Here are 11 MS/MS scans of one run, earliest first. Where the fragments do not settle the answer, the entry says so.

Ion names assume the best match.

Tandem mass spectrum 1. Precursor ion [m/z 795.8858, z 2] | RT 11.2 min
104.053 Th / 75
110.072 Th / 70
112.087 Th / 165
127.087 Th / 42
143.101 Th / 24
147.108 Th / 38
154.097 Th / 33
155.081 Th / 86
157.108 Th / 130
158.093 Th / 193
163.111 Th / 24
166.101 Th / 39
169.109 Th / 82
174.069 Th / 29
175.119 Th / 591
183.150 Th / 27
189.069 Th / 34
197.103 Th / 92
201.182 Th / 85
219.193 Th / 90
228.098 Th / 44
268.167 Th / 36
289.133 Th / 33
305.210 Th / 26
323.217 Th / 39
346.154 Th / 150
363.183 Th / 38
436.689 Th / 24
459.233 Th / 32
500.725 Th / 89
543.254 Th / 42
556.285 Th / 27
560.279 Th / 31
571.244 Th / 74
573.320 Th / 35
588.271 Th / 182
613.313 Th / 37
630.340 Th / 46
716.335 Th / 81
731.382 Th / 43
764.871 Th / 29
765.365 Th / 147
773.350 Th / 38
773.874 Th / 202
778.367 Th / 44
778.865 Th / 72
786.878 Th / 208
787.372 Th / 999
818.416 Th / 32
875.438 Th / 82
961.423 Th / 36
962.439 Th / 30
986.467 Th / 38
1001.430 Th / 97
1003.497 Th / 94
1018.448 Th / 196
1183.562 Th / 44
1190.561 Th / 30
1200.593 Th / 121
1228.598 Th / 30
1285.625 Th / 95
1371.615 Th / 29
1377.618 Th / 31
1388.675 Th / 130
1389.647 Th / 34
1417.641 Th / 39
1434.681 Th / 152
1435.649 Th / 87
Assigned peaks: [(175.12, "y1"), (363.18, "y3"), (573.32, "y5"), (630.34, "y6"), (731.38, "y7"), (818.42, "y8"), (875.44, "y9"), (1003.50, "y10"), (1377.62, "y14"), (1434.68, "y15"), (459.23, "b5"), (588.27, "b6"), (716.34, "b7"), (773.35, "b8"), (961.42, "b10"), (1018.45, "b11"), (1228.60, "b13"), (1285.63, "b14"), (157.11, "y1-18"), (158.09, "y1-17"), (289.13, "y2-17"), (346.15, "y3-17"), (556.29, "y5-17"), (613.31, "y6-17"), (986.47, "y10-17"), (1417.64, "y15-17"), (197.10, "b2-17"), (571.24, "b6-17"), (1001.43, "b11-17"), (500.73, "b11-18^2"), (560.28, "a6"), (1200.59, "a13"), (786.88, "precursor-18^2"), (787.37, "precursor-17^2"), (127.09, "internal GP-28"), (155.08, "internal GP"), (189.07, "internal GM"), (268.17, "internal GPL"), (104.05, "imm M"), (112.09, "imm R-17")]
Putative IDs:
* RGSTGEQGSTGPLGMR: almost certain
Calculated mass: 1589.7580 Da
Precursor mass error: -0.6 ppm
Explained intensity: 74%
From protein: Collagen type I alpha 2 (COLlA2, E2IPR2)

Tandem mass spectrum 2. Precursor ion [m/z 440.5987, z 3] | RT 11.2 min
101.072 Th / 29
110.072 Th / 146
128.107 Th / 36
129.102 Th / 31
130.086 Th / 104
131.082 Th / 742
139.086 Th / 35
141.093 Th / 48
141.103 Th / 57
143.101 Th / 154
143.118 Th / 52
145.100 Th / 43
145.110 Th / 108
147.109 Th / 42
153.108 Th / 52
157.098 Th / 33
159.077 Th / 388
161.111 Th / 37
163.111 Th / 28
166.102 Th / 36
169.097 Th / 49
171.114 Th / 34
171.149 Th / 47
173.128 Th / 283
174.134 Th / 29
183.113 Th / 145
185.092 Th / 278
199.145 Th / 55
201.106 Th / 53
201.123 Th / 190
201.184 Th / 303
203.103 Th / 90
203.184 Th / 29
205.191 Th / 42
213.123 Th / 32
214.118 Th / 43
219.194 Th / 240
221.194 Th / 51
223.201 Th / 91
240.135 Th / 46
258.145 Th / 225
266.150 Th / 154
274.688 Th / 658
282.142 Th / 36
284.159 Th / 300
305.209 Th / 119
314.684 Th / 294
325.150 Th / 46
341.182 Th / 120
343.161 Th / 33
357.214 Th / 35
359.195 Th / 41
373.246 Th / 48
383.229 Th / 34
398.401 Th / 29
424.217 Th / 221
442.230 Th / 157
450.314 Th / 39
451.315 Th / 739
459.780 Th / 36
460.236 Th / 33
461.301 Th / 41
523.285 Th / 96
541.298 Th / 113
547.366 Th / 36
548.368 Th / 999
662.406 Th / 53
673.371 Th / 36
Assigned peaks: [(451.32, "y1"), (548.37, "y2"), (274.69, "y2^2"), (662.41, "y3"), (159.08, "b2"), (258.15, "b3"), (359.20, "b4"), (460.24, "b5"), (240.14, "b3-18"), (341.18, "b4-18"), (442.23, "b5-18"), (541.30, "b6-18"), (131.08, "a2"), (143.12, "internal AV-28"), (171.11, "internal AV"), (171.15, "internal VV-28"), (173.13, "internal VT-28"), (183.11, "internal VT-18"), (185.09, "internal TT-18"), (199.15, "internal VV"), (201.12, "internal VT"), (203.10, "internal TT"), (214.12, "internal VN"), (305.21, "tag ion")]
Putative IDs:
* SAVTTVVNPK[iTRAQ8plex]: almost certain
Calculated mass: 1318.7763 Da
Precursor mass error: -1.6 ppm
Explained intensity: 62%
From protein: Integrin beta (ITGB1, A0A344UYH3)

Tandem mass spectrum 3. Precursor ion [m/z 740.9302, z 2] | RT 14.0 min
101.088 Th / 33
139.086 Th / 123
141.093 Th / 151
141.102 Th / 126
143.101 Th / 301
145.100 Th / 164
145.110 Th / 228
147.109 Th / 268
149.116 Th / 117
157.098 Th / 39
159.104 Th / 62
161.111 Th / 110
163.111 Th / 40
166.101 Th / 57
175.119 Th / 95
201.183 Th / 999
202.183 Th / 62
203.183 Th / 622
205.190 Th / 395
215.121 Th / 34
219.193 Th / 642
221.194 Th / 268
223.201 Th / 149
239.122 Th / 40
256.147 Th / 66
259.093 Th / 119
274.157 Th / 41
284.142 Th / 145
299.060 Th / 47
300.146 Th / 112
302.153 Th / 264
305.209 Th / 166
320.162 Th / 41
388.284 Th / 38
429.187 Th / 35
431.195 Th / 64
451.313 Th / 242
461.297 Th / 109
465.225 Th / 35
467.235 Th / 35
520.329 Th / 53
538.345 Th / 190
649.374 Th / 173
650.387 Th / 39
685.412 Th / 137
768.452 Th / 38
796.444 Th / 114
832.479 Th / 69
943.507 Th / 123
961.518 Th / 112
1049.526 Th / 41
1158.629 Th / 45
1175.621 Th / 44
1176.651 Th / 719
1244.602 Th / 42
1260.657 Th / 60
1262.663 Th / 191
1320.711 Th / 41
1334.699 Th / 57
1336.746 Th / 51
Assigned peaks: [(451.31, "y1"), (538.35, "y2"), (685.41, "y3"), (832.48, "y4"), (961.52, "y5"), (520.33, "b2"), (649.37, "b3"), (796.44, "b4"), (943.51, "b5"), (305.21, "tag ion")]
Putative IDs:
* SK[iTRAQ8plex]EFFSK[iTRAQ8plex]: more likely than not

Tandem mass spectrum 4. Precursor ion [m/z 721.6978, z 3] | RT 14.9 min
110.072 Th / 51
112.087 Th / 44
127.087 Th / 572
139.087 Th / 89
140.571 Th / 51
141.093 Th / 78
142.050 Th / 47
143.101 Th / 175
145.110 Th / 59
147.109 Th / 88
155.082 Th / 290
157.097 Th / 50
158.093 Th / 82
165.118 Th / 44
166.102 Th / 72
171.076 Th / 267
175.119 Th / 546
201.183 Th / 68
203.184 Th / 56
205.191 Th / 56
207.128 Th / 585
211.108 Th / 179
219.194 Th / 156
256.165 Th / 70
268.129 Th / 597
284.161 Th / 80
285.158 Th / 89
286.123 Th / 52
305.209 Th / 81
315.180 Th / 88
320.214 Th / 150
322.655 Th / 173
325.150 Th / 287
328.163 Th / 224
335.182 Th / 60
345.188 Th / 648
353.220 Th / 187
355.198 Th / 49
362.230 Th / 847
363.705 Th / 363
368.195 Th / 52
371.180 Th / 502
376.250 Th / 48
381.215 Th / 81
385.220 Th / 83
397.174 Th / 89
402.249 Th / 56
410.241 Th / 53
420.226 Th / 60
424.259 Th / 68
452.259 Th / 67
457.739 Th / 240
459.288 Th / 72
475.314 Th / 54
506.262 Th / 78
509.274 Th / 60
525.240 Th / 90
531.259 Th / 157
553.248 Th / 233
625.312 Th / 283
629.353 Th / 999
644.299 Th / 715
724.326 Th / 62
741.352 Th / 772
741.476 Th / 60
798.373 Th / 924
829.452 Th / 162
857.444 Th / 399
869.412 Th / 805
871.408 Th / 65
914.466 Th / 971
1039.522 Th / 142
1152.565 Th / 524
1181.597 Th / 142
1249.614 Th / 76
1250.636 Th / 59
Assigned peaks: [(175.12, "y1"), (345.19, "y3"), (531.26, "y5"), (644.30, "y6"), (322.66, "y6^2"), (741.35, "y7"), (371.18, "y7^2"), (798.37, "y8"), (869.41, "y9"), (1039.52, "y11"), (1152.57, "y12"), (1249.61, "y13"), (625.31, "y13^2"), (362.23, "b1"), (459.29, "b2"), (629.35, "b4"), (857.44, "b6"), (914.47, "b7"), (1181.60, "b10"), (158.09, "y1-17"), (328.16, "y3-17"), (724.33, "y7-17"), (829.45, "a6"), (127.09, "internal GP-28"), (155.08, "internal GP"), (171.08, "internal P[Oxidation]G"), (211.11, "internal PP[Oxidation]"), (268.13, "internal PP[Oxidation]G"), (284.16, "internal P[Oxidation]GL"), (286.12, "internal GPM"), (325.15, "internal GPP[Oxidation]G"), (355.20, "internal P[Oxidation]GLA"), (381.22, "internal PP[Oxidation]GL"), (397.17, "internal PP[Oxidation]GE"), (509.27, "internal PP[Oxidation]GLAG"), (553.25, "internal PP[Oxidation]GPMG"), (112.09, "imm R-17")]
Putative IDs:
* [iTRAQ8plex]-GPP[Oxidation]GPMGPP[Oxidation]GLAGPP[Oxidation]GEP[Oxidation]GR: more likely than not

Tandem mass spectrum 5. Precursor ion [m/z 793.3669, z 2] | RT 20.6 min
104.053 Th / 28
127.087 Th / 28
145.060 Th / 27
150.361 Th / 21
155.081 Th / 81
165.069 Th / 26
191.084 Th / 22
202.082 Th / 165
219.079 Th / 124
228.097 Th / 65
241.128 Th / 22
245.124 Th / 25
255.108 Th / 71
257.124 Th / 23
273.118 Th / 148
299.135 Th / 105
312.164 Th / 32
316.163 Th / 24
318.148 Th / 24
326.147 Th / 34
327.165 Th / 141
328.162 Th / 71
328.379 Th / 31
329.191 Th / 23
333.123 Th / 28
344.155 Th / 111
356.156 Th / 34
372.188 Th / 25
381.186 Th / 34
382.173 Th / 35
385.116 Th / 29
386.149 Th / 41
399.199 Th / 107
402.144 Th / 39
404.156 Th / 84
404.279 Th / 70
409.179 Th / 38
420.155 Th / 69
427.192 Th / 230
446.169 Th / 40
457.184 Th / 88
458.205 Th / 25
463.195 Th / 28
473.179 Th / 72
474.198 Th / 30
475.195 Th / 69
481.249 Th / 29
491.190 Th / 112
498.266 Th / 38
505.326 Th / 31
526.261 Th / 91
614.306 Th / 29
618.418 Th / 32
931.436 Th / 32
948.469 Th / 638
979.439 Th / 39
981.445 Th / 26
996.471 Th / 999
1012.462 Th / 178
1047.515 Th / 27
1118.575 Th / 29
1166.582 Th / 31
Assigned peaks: [(329.19, "y3"), (614.31, "y6"), (996.47, "y10"), (1166.58, "y12"), (145.06, "b2"), (202.08, "b3"), (273.12, "b4"), (420.16, "b5"), (491.19, "b6"), (312.16, "y3-17"), (979.44, "y10-17"), (255.11, "b4-18"), (356.16, "b5-64"), (402.14, "b5-18"), (427.19, "b6-64"), (473.18, "b6-18"), (526.26, "b7-64"), (245.12, "a4"), (463.20, "a6"), (318.15, "internal M[Oxidation]AV"), (333.12, "internal GGAM[Oxidation]"), (104.05, "imm M")]
Putative IDs:
* SGGAM[Oxidation]AVPGPMGPMGPR: almost certain
Calculated mass: 1584.7211 Da
Precursor mass error: -1.2 ppm
Explained intensity: 46%
From protein: Collagen type I alpha 1 (COLlA1, E2GK07)

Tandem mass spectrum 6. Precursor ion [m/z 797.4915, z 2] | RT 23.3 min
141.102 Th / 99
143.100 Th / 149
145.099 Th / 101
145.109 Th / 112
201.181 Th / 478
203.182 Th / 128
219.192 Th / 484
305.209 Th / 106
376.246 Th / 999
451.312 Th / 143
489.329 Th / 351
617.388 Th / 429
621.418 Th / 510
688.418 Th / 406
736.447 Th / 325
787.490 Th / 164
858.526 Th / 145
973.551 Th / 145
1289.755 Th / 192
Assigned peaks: [(451.31, "y1"), (621.42, "y3"), (736.45, "y4"), (376.25, "b1"), (489.33, "b2"), (617.39, "b3"), (688.42, "b4"), (787.49, "b5"), (858.53, "b6"), (973.55, "b7"), (305.21, "tag ion")]
Putative IDs:
* [iTRAQ8plex]-AIQAVAN[Deamidated]GLK[iTRAQ8plex]: highly likely
Calculated mass: 1592.9711 Da
Precursor mass error: -1.7 ppm
Explained intensity: 68%
From protein: non-specific serine/threonine protein kinase (Akt2, A0A2P0XJ59)

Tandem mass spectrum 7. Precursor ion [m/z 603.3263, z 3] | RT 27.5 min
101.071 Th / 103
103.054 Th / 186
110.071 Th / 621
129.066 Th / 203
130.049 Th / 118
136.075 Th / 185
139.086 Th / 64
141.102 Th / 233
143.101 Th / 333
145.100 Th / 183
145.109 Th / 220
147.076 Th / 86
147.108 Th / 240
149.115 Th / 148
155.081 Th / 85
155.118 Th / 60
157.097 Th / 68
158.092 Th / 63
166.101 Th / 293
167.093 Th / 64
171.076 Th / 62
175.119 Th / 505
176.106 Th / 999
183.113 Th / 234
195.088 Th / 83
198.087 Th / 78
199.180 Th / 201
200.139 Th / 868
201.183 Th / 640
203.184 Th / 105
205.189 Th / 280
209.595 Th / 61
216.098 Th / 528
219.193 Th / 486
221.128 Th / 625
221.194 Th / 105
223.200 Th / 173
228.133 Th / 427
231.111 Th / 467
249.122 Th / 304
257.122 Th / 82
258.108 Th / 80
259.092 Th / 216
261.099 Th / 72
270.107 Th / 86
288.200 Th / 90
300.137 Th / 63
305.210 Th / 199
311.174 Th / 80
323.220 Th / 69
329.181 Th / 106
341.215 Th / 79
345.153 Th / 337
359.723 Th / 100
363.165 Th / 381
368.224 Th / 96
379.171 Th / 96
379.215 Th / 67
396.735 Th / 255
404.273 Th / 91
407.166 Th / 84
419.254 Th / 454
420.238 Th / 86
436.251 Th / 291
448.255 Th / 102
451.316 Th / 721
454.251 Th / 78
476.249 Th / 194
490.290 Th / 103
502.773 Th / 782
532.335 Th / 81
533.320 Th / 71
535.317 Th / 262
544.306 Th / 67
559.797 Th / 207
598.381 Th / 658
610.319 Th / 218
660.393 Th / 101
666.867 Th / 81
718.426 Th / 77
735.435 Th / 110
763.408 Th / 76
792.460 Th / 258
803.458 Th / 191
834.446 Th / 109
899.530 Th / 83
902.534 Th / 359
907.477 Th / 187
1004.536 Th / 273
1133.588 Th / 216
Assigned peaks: [(451.32, "y1"), (598.38, "y2"), (735.44, "y3"), (368.22, "y3^2"), (792.46, "y4"), (396.74, "y4^2"), (454.25, "y5^2"), (1004.54, "y6"), (502.77, "y6^2"), (559.80, "y7^2"), (610.32, "y8^2"), (666.87, "y9^2"), (249.12, "b2"), (363.17, "b3"), (476.25, "b4"), (231.11, "b2-18"), (345.15, "b3-18"), (221.13, "a2"), (448.26, "a4"), (270.11, "internal PDG"), (329.18, "internal TNI"), (341.22, "internal NII"), (407.17, "internal PDGH"), (110.07, "imm H"), (305.21, "tag ion")]
Putative IDs:
* FTNIITNPDGHFK[iTRAQ8plex]: almost certain
Calculated mass: 1806.9571 Da
Precursor mass error: -0.0 ppm
Explained intensity: 37%
From protein: Complement C1q subcomponent subunit C (c1qc, H9CTG0)

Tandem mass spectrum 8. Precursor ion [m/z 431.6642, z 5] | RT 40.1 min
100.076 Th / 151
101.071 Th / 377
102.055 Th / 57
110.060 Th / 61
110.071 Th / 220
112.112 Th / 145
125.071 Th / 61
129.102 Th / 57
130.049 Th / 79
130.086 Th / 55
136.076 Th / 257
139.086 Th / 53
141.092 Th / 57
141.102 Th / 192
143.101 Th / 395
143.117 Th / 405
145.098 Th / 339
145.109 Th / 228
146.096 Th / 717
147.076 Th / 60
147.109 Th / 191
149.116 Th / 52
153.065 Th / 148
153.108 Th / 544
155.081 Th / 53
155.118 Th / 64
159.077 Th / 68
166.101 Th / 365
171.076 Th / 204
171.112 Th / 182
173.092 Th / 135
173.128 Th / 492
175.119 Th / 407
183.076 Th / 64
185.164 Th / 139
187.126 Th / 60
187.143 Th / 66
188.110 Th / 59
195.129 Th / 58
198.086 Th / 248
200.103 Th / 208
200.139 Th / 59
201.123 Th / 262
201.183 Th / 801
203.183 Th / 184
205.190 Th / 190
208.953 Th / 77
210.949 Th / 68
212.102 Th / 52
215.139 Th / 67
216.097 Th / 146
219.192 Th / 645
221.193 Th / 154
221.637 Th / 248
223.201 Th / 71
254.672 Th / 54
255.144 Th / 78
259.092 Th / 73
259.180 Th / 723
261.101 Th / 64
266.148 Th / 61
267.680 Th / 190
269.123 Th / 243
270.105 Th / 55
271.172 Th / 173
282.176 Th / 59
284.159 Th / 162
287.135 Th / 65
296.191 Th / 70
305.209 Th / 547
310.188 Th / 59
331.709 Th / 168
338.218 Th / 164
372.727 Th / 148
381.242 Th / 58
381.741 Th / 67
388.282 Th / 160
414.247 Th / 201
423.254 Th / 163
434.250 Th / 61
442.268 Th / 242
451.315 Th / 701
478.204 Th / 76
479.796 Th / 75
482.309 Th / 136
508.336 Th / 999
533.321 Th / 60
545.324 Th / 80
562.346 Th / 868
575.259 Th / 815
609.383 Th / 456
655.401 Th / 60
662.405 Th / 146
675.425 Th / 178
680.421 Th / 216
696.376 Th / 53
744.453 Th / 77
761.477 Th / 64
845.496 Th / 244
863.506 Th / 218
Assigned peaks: [(451.32, "y1"), (508.34, "y2"), (254.67, "y2^2"), (609.38, "y3"), (680.42, "y4"), (562.35, "b2"), (675.43, "b3"), (338.22, "b3^2"), (863.51, "b5"), (296.19, "y3-18^2"), (662.41, "y4-18"), (331.71, "y4-18^2"), (761.48, "y5-18"), (381.24, "y5-18^2"), (545.32, "b2-17"), (744.45, "b4-18"), (372.73, "b4-18^2"), (845.50, "b5-18"), (423.25, "b5-18^2"), (479.80, "b6-18^2"), (269.12, "internal AQS-18"), (287.14, "internal AQS"), (101.07, "imm Q"), (102.06, "imm E"), (305.21, "tag ion")]
Putative IDs:
* K[iTRAQ8plex]ELSTIAQSIVATGK[iTRAQ8plex]: highly likely
Calculated mass: 2153.2881 Da
Precursor mass error: -1.6 ppm
Explained intensity: 32%
From protein: Fructose-bisphosphate aldolase (A0A161BXA8)

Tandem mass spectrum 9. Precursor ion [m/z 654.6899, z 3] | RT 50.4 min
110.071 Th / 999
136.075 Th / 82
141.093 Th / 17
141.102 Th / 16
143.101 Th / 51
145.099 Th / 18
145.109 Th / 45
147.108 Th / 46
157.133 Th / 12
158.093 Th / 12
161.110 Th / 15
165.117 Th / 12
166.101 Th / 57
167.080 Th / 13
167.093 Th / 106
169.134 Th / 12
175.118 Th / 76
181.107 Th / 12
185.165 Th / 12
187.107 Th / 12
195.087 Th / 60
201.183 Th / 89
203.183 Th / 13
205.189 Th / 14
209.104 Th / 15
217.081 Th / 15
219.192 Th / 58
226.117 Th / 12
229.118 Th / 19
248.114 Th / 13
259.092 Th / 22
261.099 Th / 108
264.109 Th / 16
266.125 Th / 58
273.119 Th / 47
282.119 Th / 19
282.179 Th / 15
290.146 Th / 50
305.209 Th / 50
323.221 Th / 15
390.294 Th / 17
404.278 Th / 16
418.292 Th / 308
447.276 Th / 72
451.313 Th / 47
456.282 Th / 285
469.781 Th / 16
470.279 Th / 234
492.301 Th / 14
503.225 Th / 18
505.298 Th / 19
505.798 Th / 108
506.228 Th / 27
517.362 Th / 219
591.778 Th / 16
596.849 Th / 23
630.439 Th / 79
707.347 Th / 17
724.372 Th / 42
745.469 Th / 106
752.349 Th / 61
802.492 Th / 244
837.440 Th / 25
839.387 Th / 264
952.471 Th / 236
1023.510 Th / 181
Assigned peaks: [(290.15, "y2"), (506.23, "y4"), (752.35, "y6"), (839.39, "y7"), (952.47, "y8"), (1023.51, "y9"), (418.29, "b1"), (517.36, "b2"), (630.44, "b3"), (745.47, "b4"), (802.49, "b5"), (470.28, "b6^2"), (505.80, "b7^2"), (273.12, "y2-17"), (596.85, "b9-18^2"), (390.29, "a1"), (167.09, "internal GH-28"), (181.11, "internal HA-28"), (187.11, "internal SV"), (195.09, "internal GH"), (209.10, "internal HA"), (217.08, "internal SE"), (229.12, "internal ID"), (266.13, "internal GHA"), (110.07, "imm H"), (305.21, "tag ion")]
Putative IDs:
* [iTRAQ8plex]-LVIDGHAISVFSERD: almost certain
Calculated mass: 1961.0525 Da
Precursor mass error: -2.4 ppm
Explained intensity: 71%

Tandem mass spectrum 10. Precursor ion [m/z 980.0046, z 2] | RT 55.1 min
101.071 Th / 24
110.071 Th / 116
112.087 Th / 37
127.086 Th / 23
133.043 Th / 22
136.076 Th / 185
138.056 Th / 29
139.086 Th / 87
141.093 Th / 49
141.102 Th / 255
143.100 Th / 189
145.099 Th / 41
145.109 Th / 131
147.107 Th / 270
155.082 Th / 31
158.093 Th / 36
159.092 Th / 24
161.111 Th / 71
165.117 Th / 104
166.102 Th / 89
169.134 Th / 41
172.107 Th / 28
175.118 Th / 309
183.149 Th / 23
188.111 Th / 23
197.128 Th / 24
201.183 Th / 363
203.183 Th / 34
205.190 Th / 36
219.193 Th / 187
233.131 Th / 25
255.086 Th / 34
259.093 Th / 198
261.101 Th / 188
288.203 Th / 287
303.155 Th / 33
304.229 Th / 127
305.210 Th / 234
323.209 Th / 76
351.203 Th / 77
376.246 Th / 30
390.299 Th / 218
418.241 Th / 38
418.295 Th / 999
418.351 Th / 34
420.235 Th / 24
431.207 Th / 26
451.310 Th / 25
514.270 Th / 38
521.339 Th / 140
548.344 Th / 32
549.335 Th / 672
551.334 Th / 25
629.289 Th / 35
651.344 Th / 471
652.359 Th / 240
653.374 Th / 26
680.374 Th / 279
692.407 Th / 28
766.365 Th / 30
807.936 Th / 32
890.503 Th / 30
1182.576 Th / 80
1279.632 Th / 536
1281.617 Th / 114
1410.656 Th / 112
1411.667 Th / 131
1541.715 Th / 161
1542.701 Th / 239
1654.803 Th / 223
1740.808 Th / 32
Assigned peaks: [(175.12, "y1"), (288.20, "y2"), (651.34, "y5"), (766.37, "y6"), (1182.58, "y10"), (1279.63, "y11"), (1410.66, "y12"), (1541.72, "y13"), (418.30, "b1"), (549.34, "b2"), (680.37, "b3"), (158.09, "y1-17"), (390.30, "a1"), (521.34, "a2"), (127.09, "internal PG-28"), (155.08, "internal PG"), (169.13, "internal PV-28"), (197.13, "internal PV"), (351.20, "internal PGPV"), (629.29, "internal PGPVYD"), (112.09, "imm R-17"), (136.08, "imm Y"), (305.21, "tag ion"), (1411.67, "y12 iso1")]
Putative IDs:
* [iTRAQ8plex]-LMMPGPVYDAYELR: almost certain
Calculated mass: 1957.9948 Da
Precursor mass error: -0.1 ppm
Explained intensity: 56%
From protein: Annexin (B7U3W3)

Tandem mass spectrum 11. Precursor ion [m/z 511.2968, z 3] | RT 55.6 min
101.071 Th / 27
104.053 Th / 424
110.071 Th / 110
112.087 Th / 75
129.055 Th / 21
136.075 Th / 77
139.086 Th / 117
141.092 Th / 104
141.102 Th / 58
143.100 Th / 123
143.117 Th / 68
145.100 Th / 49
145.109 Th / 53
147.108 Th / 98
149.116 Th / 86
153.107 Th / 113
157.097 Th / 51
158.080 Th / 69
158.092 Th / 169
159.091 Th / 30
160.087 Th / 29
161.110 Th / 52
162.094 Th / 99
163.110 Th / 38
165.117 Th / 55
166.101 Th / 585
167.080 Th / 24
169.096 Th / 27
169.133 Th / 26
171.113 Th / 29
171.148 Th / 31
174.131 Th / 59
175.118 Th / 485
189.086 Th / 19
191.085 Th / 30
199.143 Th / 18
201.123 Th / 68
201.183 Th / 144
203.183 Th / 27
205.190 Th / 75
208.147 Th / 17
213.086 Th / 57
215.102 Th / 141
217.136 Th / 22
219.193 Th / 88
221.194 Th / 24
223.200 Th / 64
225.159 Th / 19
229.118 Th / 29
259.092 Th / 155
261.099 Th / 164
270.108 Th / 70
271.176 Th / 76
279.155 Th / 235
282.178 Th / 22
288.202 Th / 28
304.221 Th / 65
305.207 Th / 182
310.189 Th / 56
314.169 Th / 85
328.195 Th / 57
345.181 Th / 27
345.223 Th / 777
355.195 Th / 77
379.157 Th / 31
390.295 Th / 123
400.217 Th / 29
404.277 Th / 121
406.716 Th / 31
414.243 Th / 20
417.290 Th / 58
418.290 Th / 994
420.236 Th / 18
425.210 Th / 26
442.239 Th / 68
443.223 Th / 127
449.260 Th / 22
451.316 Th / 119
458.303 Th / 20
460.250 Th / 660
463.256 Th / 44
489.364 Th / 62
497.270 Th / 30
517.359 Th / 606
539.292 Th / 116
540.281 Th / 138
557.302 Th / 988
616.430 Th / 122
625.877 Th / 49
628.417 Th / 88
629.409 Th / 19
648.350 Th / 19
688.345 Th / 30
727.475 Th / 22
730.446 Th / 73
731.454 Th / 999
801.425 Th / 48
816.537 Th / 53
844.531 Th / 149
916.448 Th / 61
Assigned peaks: [(175.12, "y1"), (288.20, "y2"), (345.22, "y3"), (460.25, "y4"), (557.30, "y5"), (279.16, "y5^2"), (688.35, "y6"), (801.43, "y7"), (916.45, "y8"), (418.29, "b1"), (517.36, "b2"), (616.43, "b3"), (731.45, "b4"), (844.53, "b5"), (158.09, "y1-17"), (271.18, "y2-17"), (328.20, "y3-17"), (442.24, "y4-18"), (443.22, "y4-17"), (540.28, "y5-17"), (390.30, "a1"), (489.36, "a2"), (143.12, "internal GL-28"), (171.11, "internal GL"), (171.15, "internal VV-28"), (199.14, "internal VV"), (201.12, "internal DL-28"), (213.09, "internal PN[Deamidated]"), (215.10, "internal VD"), (229.12, "internal DL"), (270.11, "internal PN[Deamidated]G"), (314.17, "internal VVD"), (104.05, "imm M"), (112.09, "imm R-17")]
Putative IDs:
* [iTRAQ8plex]-LVVDLMPN[Deamidated]GLR: almost certain
Calculated mass: 1530.8747 Da
Precursor mass error: -4.0 ppm
Explained intensity: 64%
From protein: Sodium/glucose cotransporter 1 (slc5a1, A0A6B7GTH4)

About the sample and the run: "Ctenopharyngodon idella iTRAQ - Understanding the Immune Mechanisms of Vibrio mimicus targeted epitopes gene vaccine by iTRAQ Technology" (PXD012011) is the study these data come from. The sample was taken from Ctenopharyngodon idella. Grass carp were immunised with a targeted-epitope gene vaccine against Vibrio mimicus and the host proteome was compared with a control using iTRAQ labelling. The samples were the same as those used for RNA sequencing. Peptides were produced with trypsin as the protease. Spectra were acquired on Q Exactive.